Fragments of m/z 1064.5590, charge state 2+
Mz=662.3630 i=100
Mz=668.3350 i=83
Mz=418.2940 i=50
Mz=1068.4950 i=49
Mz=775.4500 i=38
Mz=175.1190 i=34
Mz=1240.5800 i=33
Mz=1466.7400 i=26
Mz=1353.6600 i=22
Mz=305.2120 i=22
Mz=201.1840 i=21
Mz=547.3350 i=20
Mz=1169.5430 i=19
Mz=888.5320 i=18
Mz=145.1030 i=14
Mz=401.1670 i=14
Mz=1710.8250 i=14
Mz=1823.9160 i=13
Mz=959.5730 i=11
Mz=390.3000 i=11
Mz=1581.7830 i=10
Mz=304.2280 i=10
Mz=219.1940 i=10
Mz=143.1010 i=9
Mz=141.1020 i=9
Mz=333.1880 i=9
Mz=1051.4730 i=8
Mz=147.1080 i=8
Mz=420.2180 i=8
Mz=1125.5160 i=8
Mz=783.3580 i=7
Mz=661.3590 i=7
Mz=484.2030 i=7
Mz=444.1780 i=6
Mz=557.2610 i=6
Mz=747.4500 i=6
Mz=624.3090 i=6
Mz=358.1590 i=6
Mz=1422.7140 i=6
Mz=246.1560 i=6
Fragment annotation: 175.12 [y1], 246.16 [y2], 305.21 [tag ion], 333.19 [y3], 358.16 [int. EDL], 390.30 [a1], 401.17 [int. PSTD], 418.29 [b1], 420.22 [y4], 547.34 [b2], 662.36 [b3], 668.34 [y6], 747.45 [a4], 775.45 [b4], 783.36 [y7], 888.53 [b5], 959.57 [b6], 1051.47 [y10-NH3], 1068.50 [y10], 1169.54 [y11], 1240.58 [y12], 1353.66 [y13], 1466.74 [y14], 1581.78 [y15], 1710.83 [y16]
Sequence: [+304.2054]-IEDLLATPSTDTFSSAR - 0.99
Molecular formula: C85[13C]7H150N23[15N]O33
Calculated mass: 2127.1002 Da
Error: +1.5 ppm
Bonds covered: 13 of 16
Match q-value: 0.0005
Protein: Uncharacterized protein (PTTT1_LOCUS39312, A0A8J9TIT4)
Precursor neutral mass: 2127.103 Da

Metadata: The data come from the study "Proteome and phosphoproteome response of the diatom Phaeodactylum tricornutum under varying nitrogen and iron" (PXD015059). Organism(s): Phaeodactylum tricornutum. Sample details: material: cells. Cleavage enzyme: trypsin. Instrument of acquisition: LTQ Orbitrap Velos.